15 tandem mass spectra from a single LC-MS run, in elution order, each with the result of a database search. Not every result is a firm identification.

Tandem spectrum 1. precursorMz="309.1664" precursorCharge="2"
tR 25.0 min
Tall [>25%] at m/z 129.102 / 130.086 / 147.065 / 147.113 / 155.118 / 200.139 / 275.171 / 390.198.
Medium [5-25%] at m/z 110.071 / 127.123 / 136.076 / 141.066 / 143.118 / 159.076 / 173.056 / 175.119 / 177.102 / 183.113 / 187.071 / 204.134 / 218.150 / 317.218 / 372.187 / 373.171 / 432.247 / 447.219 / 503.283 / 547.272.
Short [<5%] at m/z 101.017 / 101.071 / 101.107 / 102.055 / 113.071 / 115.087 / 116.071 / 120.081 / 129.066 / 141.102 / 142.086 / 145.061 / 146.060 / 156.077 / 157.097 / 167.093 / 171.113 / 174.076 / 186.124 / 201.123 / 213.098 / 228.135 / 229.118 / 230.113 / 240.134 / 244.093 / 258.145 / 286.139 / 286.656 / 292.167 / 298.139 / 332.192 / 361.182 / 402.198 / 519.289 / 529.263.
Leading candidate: LGGEGGK (confidence 50%); or IGDGGAK (confidence 5%)
Another sequence also explains some of the peaks.
Fragment assignments under the best match:
101.107,imm. K
102.055,imm. E
129.102,y1-H2O
130.086,y1-NH3
143.118,a2
147.113,y1
159.076,internal GE-CO
171.113,b2
186.124,y2-H2O
187.071,internal GE
200.139,a3
204.134,y2
228.135,b3
244.093,internal GGE
372.187,y4-H2O
373.171,y4-NH3
390.198,y4
447.219,y5

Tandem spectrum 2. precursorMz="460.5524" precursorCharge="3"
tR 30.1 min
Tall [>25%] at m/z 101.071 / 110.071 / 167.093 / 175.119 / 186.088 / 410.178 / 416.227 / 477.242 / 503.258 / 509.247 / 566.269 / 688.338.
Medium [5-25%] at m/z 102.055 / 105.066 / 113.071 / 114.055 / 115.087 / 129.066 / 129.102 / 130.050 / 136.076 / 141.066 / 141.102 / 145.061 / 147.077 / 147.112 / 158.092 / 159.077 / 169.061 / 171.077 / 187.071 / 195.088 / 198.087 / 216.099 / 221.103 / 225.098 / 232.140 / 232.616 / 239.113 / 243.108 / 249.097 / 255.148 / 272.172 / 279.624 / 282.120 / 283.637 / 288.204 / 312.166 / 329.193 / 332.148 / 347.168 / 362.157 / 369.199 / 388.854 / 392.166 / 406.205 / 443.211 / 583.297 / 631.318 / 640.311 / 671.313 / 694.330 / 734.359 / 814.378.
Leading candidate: SQH[Carbamidomethyl]GESGSAIHGR (confidence 35%)
Fragment assignments:
101.071,imm. Q
102.055,imm. E
110.071,imm. H
158.092,y1-NH3
175.119,y1
198.087,b2-H2O
216.099,b2
225.098,b4-H2O^2+
232.140,y2
312.166,y6-NH3^2+
369.199,y3
388.854,y11^3+
392.166,b3-H2O
410.178,b3

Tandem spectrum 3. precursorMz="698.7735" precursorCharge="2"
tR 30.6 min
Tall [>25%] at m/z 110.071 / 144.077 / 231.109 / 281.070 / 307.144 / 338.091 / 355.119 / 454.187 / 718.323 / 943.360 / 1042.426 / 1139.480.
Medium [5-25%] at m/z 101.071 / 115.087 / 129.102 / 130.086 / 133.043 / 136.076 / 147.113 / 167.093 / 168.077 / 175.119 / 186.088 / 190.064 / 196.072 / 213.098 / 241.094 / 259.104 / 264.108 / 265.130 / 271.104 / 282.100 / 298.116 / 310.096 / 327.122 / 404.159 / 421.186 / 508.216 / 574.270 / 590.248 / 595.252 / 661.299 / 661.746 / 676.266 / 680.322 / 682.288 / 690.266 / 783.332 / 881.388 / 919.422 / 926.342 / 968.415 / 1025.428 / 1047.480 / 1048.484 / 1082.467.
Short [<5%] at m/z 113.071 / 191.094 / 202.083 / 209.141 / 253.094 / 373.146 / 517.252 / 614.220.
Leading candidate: [Carbamidomethyl]-C[Carbamidomethyl]HVC[Carbamidomethyl]TSSSNC[Carbamidomethyl]K (confidence 85%)
Mods: carbamidomethylation on the N-terminus, carbamidomethylation on C1, carbamidomethylation on C4 and carbamidomethylation on C10; Error: -0.4 ppm; Explained intensity: 47%; Protein's organism: Homo sapiens; Order not fixed by the main ion series: none
Fragment assignments:
110.071,imm. H
129.102,y1-H2O
130.086,y1-NH3
133.043,imm. C(cam)
147.113,y1
190.064,a1
202.083,internal SN
307.144,y2
327.122,a2
355.119,b2
404.159,y3-NH3
421.186,y3
454.187,b3
508.216,y4
590.248,y10^2+
595.252,y5
614.220,b4
682.288,y6
690.266,p-NH3^2+
783.332,y7
926.342,y8-NH3
943.360,y8
1042.426,y9

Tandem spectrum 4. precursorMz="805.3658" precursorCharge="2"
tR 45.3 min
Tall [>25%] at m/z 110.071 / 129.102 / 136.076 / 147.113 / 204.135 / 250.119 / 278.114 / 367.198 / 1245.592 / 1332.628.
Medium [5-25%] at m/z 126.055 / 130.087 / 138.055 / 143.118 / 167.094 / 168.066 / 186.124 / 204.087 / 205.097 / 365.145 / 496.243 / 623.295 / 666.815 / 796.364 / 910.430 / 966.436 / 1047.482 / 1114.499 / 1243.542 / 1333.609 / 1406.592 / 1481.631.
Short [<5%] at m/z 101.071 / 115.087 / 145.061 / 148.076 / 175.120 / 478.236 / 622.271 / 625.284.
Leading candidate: [Carbamidomethyl]-GYSPTHREEEYGK (confidence 75%)
Fragment assignments:
110.071,imm. H
129.102,y1-H2O
130.087,y1-NH3
136.076,imm. Y
147.113,y1
186.124,y2-H2O
204.135,y2
250.119,a2
278.114,b2
365.145,b3
367.198,y3
478.236,y4-H2O
496.243,y4
622.271,b10^2+
623.295,y10^2+
625.284,y5
666.815,y11^2+
796.364,p-H2O^2+
910.430,y7
1047.482,y8
1114.499,b9
1243.542,b10
1245.592,y10
1332.628,y11
1406.592,b11

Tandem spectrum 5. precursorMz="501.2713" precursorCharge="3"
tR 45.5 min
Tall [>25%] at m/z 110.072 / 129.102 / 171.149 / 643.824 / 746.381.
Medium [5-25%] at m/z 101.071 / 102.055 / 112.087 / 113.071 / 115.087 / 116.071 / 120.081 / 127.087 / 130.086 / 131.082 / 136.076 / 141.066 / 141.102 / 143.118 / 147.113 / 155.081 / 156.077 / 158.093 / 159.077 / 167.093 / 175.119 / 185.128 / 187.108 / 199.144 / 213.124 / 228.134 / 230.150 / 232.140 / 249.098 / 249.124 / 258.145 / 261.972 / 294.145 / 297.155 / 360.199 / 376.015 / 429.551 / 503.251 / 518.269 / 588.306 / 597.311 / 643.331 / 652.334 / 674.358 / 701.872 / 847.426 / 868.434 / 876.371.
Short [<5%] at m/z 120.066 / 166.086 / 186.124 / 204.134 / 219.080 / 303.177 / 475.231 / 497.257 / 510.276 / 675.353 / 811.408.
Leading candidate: VVQGLHH[Carbamidomethyl]GVSQAGR (confidence 60%); or VVQGLH[Carbamidomethyl]HGVSQAGR (confidence 15%)
Localization is not certain.
Fragment assignments under the best match:
101.071,imm. Q
110.072,imm. H
112.087,imm. R-NH3
158.093,y1-NH3
171.149,a2
175.119,y1
187.108,internal VS
199.144,b2
228.134,internal VQ
232.140,y2
303.177,y3
503.251,y9^2+
518.269,y5
588.306,y11^2+
643.331,y12-H2O^2+
643.824,y12-NH3^2+
652.334,y12^2+
674.358,y7
701.872,y13^2+
868.434,y8

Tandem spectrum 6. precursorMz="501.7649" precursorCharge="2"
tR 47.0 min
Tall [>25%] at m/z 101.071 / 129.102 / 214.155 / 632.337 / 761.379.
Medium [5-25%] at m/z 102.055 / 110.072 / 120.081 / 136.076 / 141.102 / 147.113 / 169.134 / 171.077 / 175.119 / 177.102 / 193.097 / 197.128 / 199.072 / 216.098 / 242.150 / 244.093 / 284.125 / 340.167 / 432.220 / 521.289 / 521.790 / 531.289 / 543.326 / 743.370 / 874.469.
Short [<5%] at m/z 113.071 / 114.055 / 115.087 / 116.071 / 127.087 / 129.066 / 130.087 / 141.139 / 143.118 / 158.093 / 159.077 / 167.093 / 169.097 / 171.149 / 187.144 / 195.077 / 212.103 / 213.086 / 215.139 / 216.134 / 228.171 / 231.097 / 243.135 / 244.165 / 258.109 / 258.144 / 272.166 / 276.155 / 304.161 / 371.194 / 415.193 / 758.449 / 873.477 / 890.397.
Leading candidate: [Carbamidomethyl]-ALETVQER (confidence 85%)
Mods: carbamidomethylation on the N-terminus; Error: +1.1 ppm; Explained intensity: 55%; Protein's organism: Homo sapiens; Order not fixed by the main ion series: none
Fragment assignments:
101.071,a1
102.055,imm. E
129.066,b1
158.093,y1-NH3
175.119,y1
213.086,internal ET-H2O
214.155,a2
215.139,internal LE-CO
231.097,internal ET
242.150,b2
243.135,internal LE
258.109,internal QE
304.161,y2
371.194,b3
415.193,y3-NH3
432.220,y3
531.289,y4
632.337,y5
743.370,y6-H2O
761.379,y6
874.469,y7

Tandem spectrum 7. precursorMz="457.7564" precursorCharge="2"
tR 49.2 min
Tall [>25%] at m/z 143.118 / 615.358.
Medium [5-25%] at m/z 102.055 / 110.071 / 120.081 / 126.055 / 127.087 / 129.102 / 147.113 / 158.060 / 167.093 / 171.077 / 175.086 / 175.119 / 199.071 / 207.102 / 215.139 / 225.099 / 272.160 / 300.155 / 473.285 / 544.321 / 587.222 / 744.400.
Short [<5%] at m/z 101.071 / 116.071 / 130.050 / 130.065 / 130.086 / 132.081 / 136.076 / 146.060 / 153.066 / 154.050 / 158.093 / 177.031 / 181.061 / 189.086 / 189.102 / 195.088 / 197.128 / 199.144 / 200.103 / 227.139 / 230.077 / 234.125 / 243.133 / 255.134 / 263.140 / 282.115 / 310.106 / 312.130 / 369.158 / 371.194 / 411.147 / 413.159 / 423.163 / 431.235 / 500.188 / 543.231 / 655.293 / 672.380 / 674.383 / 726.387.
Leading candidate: [Carbamidomethyl]-LEAAAQVR (confidence 60%)
Fragment assignments:
101.071,imm. Q
102.055,imm. E
143.118,a1
158.093,y1-NH3
175.119,y1
200.103,internal AQ
272.160,a2
300.155,b2
371.194,b3
473.285,y4
544.321,y5
615.358,y6
726.387,y7-H2O
744.400,y7

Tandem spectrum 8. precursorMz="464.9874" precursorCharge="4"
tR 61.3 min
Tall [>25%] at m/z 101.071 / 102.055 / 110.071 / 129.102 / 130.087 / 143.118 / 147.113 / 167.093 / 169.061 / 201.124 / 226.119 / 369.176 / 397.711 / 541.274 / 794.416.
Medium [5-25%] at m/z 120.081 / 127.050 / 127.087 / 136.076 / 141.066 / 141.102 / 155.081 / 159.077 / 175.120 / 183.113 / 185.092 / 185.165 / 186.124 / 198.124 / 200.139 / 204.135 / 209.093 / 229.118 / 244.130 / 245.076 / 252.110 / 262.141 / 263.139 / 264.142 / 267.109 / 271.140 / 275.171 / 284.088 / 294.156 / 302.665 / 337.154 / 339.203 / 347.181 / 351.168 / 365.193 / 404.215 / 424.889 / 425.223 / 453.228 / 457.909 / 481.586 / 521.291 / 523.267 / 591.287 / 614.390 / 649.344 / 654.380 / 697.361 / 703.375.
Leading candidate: EGDIAVH[Carbamidomethyl]GVQPGVHEAGK (confidence 55%); or [Carbamidomethyl]-EGDIAVHGVQPGVHEAGK (confidence 10%)
Localization is not certain.
Fragment assignments under the best match:
101.071,imm. Q
102.055,a1
110.071,imm. H
129.102,y1-H2O
130.087,y1-NH3
147.113,y1
159.077,a2
169.061,b2-H2O
186.124,y2-H2O
204.135,y2
271.140,y5^2+
275.171,y3
284.088,b3-H2O
294.156,internal GVH
365.193,internal AVH[Carbamidomethyl]
397.711,y8^2+
404.215,y4
424.889,y12^3+
425.223,y12^3+ 13C
453.228,y9-NH3^2+
457.909,y13^3+
481.586,y14^3+
523.267,y5-H2O
541.274,y5
591.287,internal PGVHEA
697.361,y7
794.416,y8

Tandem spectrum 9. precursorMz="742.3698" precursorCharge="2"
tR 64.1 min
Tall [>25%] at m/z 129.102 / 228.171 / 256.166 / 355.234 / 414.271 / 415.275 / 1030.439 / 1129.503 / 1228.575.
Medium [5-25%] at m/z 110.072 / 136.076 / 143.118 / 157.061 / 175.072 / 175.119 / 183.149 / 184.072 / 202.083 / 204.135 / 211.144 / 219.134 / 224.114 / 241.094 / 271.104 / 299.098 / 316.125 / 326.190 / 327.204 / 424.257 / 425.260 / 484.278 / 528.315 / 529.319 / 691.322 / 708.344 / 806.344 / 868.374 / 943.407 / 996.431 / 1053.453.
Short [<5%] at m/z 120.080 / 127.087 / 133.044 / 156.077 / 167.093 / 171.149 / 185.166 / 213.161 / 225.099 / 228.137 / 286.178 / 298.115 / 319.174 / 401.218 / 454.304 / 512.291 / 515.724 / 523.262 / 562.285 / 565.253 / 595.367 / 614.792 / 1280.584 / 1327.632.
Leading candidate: [Carbamidomethyl]-VVVVSHDENLC[Carbamidomethyl]R (confidence 75%)
Fragment assignments:
110.072,imm. H
129.102,a1
133.044,imm. C(cam)
175.119,y1
225.099,internal SH
228.137,internal NL
228.171,a2
256.166,b2
286.178,internal VVS
355.234,b3
454.304,b4
515.724,y8^2+
562.285,y4
565.253,y9^2+
614.792,y10^2+
691.322,y5
806.344,y6
943.407,y7
1030.439,y8
1129.503,y9
1228.575,y10
1327.632,y11

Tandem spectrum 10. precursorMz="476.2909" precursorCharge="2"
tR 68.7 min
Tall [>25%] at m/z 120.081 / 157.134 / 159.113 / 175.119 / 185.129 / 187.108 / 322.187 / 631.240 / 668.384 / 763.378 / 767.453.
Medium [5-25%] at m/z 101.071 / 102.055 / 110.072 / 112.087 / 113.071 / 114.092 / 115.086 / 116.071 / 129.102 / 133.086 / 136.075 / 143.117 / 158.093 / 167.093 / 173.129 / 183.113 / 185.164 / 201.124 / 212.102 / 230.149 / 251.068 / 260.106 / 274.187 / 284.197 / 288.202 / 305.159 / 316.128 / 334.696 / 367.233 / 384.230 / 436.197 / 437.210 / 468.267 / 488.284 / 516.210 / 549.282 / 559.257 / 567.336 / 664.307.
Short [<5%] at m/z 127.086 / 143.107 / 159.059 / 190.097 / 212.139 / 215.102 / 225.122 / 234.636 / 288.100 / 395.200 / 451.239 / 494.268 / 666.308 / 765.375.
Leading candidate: ALVTVH[Carbamidomethyl]VR (confidence 90%)
Mods: carbamidomethylation on H6; Error: +1.2 ppm; Explained intensity: 40%; Protein's organism: Homo sapiens; Order not fixed by the main ion series: A1-L2
Fragment assignments:
110.072,imm. H
112.087,imm. R-NH3
157.134,a2
158.093,y1-NH3
175.119,y1
185.129,b2
274.187,y2
284.197,b3
334.696,y5^2+
367.233,b4-H2O
384.230,y6^2+
395.200,internal TVH[Carbamidomethyl]
451.239,y3-NH3
468.267,y3
567.336,y4
668.384,y5
767.453,y6

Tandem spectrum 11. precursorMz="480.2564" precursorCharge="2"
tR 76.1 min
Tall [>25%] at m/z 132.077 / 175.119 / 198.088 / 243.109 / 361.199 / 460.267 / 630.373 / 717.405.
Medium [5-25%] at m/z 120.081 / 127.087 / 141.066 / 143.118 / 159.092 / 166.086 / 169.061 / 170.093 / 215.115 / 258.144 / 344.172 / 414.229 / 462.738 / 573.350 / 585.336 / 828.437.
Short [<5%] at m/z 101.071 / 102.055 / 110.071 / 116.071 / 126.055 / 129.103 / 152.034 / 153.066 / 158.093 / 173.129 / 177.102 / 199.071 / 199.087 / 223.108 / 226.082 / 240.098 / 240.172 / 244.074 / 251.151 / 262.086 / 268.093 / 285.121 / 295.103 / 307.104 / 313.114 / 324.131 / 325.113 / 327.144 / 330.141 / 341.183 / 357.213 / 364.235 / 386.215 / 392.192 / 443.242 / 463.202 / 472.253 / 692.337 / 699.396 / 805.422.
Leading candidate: [Carbamidomethyl]-GQSGLVWR (confidence 70%)
Fragment assignments:
101.071,imm. Q
158.093,y1-NH3
159.092,imm. W
175.119,y1
215.115,a2
226.082,b2-NH3
243.109,b2
258.144,internal SGL
313.114,b3-NH3
330.141,b3
344.172,y2-NH3
357.213,internal SGLV
361.199,y2
414.229,y7-H2O^2+
443.242,y3-NH3
460.267,y3
573.350,y4
630.373,y5
699.396,y6-H2O
717.405,y6
828.437,y7-NH3

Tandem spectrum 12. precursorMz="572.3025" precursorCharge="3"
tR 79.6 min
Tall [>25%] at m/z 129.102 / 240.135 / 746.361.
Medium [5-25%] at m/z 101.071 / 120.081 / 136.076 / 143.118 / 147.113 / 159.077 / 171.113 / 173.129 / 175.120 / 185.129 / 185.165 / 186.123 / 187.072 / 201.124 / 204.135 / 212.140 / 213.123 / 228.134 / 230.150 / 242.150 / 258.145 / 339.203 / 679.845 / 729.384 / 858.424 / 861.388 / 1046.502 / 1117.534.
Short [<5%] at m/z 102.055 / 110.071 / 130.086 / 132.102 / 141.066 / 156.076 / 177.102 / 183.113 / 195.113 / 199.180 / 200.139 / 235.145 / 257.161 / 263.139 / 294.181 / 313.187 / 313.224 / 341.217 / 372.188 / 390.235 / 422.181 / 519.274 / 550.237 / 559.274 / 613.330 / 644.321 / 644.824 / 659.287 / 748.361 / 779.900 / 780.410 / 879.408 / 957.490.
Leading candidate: [Carbamidomethyl]-VTVAGLAGKDPVQC[Carbamidomethyl]SR (confidence 85%)
Mods: carbamidomethylation on the N-terminus and carbamidomethylation on C14; Error: +1.4 ppm; Explained intensity: 69%; Protein's organism: Homo sapiens; Order not fixed by the main ion series: G5-L6, G8-K9, P11-V12, C14-S15
Fragment assignments:
101.071,imm. Q
129.102,a1
143.118,internal VA-CO
171.113,internal VA
173.129,internal TV-CO
175.120,y1
183.113,internal TV-H2O
185.129,internal LA
186.123,internal GK
200.139,internal VQ-CO
201.124,internal TV
228.134,internal VQ
230.150,a2
240.135,b2-H2O
242.150,internal AGL
257.161,internal AGK
258.145,b2
313.187,internal AGLA
339.203,b3-H2O
341.217,internal VAGL
372.188,internal AGKD
422.181,y3
550.237,y4
559.274,y10^2+
644.321,y12^2+
644.824,y12^2+ 13C
679.845,y13^2+
729.384,y14^2+
746.361,y6
779.900,y15^2+
861.388,y7
1046.502,y9
1117.534,y10

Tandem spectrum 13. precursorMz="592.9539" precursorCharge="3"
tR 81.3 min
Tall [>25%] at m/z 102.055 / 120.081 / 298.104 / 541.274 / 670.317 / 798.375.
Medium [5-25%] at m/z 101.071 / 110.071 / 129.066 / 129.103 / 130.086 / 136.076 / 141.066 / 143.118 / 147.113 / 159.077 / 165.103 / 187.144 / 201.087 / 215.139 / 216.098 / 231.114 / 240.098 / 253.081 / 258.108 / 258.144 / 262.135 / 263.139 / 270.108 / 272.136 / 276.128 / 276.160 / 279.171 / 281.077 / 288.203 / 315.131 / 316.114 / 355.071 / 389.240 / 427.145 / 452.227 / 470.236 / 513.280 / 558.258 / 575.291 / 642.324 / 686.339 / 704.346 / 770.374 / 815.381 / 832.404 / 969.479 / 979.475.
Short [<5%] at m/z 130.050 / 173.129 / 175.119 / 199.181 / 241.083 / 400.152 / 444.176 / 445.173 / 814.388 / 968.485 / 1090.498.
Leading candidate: RDPTAEQFQEE[Carbamidomethyl]LEK (confidence 35%); or RDPTAEQFQE[Carbamidomethyl]ELEK (confidence 35%)
Localization is not certain.
Fragment assignments under the best match:
101.071,imm. Q
102.055,imm. E
120.081,imm. F
129.103,y1-H2O
130.086,y1-NH3
147.113,y1
201.087,internal AE
240.098,internal EQ-H2O
258.108,internal EQ
258.144,y2-H2O
262.135,b5-H2O^2+
272.136,b2
298.104,internal EE[Carbamidomethyl]-H2O
316.114,internal EE[Carbamidomethyl]
389.240,y3
444.176,internal QEE[Carbamidomethyl]
452.227,b4-H2O
470.236,b4
513.280,a5
541.274,b5
642.324,a6
670.317,b6
686.339,y5-H2O
704.346,y5
798.375,b7
814.388,y6-H2O
815.381,y6-NH3
832.404,y6
979.475,y7
1090.498,y8-NH3

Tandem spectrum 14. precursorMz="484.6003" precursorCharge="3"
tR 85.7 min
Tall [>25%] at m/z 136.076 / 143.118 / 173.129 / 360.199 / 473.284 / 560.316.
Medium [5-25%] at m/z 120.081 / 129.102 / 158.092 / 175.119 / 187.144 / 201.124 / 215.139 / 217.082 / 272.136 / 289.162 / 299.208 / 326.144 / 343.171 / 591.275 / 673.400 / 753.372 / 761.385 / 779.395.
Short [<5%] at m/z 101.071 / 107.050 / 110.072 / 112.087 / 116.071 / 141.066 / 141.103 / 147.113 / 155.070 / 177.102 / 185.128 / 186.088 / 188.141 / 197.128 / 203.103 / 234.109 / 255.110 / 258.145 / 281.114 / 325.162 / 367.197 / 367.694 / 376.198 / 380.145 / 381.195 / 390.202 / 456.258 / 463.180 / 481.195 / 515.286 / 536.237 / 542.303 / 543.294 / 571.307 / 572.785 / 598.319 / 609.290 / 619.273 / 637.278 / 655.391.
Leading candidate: [Carbamidomethyl]-IKTDYTLSIANR (confidence 70%)
Fragment assignments:
112.087,imm. R-NH3
136.076,imm. Y
141.103,b2-H2O^2+
143.118,a1
158.092,y1-NH3
173.129,internal LS-CO
175.119,y1
185.128,internal IA
186.088,internal AN
187.144,internal TL-CO
197.128,internal TL-H2O
201.124,internal LS
215.139,internal TL
217.082,internal TD
258.145,b4^2+
272.136,y2-NH3
289.162,y2
299.208,b2
343.171,y3-NH3
360.199,y3
380.145,internal TDY
381.195,b6-H2O^2+
390.202,b6^2+
456.258,y4-NH3
473.284,y4
481.195,internal TDYT
515.286,b4
542.303,y5-H2O
543.294,y5-NH3
560.316,y5
655.391,y6-H2O
673.400,y6
761.385,b6-H2O
779.395,b6

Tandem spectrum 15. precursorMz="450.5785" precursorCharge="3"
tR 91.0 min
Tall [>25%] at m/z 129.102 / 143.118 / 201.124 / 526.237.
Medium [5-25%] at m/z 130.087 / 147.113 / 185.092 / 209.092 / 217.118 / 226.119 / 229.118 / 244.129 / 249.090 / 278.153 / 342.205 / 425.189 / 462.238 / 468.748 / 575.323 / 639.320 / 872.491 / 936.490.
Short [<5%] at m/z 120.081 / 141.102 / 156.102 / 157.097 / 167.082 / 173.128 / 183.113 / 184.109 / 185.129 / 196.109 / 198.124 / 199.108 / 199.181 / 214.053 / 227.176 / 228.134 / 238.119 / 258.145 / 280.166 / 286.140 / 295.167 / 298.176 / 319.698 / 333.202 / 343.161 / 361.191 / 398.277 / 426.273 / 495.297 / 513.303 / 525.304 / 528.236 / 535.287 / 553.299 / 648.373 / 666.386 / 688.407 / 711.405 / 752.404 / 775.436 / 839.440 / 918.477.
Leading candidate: [Carbamyl]-IEKPSLLTM[Oxidation]MK (confidence 80%)
Fragment assignments:
129.102,a1
130.087,y1-NH3
147.113,y1
157.097,b1
199.108,b3-NH3^2+
258.145,a2
278.153,y2
280.166,internal PSL-H2O
286.140,b2
298.176,internal PSL
361.191,y3-CH4SO
425.189,y3
426.273,internal KPSL
462.238,y4-CH4SO
468.748,y8^2+
526.237,y4
575.323,y5-CH4SO
639.320,y5
688.407,y6-CH4SO
711.405,b6
752.404,y6
775.436,y7-CH4SO
839.440,y7
872.491,y8-CH4SO
918.477,y8-H2O
936.490,y8

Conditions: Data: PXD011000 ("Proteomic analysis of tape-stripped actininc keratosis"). Organism of origin: Homo sapiens. The study evaluates tape stripping of the stratum corneum as a non-invasive way to profile the skin proteome in actinic keratosis. Tape strips from lesional and normal skin of five patients were analysed by label-free LC-MS/MS, each in two technical replicate injections. Sample details: material: skin stratum corneum (tape strip); clinical group: normal skin. Proteolysis: trypsin. Mass spectrometer Q Exactive, fragmentation HCD.